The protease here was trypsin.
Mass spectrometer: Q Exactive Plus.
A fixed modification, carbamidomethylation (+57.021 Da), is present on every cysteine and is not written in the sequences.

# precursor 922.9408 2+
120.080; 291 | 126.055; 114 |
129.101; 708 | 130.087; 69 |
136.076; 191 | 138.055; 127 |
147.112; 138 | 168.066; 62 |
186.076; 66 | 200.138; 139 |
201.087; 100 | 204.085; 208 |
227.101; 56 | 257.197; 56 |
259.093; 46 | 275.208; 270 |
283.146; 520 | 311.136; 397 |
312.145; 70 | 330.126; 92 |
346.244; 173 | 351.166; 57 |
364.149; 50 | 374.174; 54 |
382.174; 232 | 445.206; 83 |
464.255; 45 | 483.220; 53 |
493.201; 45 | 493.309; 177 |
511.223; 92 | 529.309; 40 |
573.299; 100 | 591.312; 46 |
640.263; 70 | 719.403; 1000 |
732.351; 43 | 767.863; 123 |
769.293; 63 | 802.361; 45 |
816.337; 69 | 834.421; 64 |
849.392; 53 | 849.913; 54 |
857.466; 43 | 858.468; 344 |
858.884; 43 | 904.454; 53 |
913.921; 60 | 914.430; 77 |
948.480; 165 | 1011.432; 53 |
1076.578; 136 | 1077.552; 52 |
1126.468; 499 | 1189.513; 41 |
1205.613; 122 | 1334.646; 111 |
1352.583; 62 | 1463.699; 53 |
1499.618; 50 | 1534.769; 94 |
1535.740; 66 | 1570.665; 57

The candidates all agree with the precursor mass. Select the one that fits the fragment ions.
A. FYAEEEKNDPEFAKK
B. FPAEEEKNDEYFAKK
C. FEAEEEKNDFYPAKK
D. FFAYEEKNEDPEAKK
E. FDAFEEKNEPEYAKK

Select A (FYAEEEKNDPEFAKK). The number of matched b and y ions is 25 for A, 10 for B, 6 for C, 6 for D and 6 for E.

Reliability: 0.99
Explained peaks:
F immonium 120.080
y(1)-H2O+ 129.101
y(1)-NH3+ 130.087
Y immonium 136.076
y(1)+ 147.112
internal AK 200.138
internal AE 201.087
internal PE 227.101
y(2)-H2O+ 257.197
internal EE 259.093
y(2)+ 275.208
a(2)+ 283.146
b(2)+ 311.136
internal AEE 330.126
y(3)+ 346.244
internal YAE 364.149
b(3)+ 382.174
internal PEFA 445.206
a(4)+ 483.220
b(4)-H2O+ 493.201
y(4)+ 493.309
b(4)+ 511.223
internal PEFAK 573.299
b(5)+ 640.263
y(6)+ 719.403
y(12)++ 732.351
y(13)++ 767.863
b(6)+ 769.293
y(7)+ 834.421
y(14)++ 849.392
precursor-H2O++ 913.921
precursor-NH3++ 914.430
y(8)+ 948.480
b(8)+ 1011.432
y(9)+ 1076.578
b(9)+ 1126.468
y(10)+ 1205.613
y(11)+ 1334.646
b(11)+ 1352.583
y(12)+ 1463.699
b(12)+ 1499.618
y(13)+ 1534.769
b(13)+ 1570.665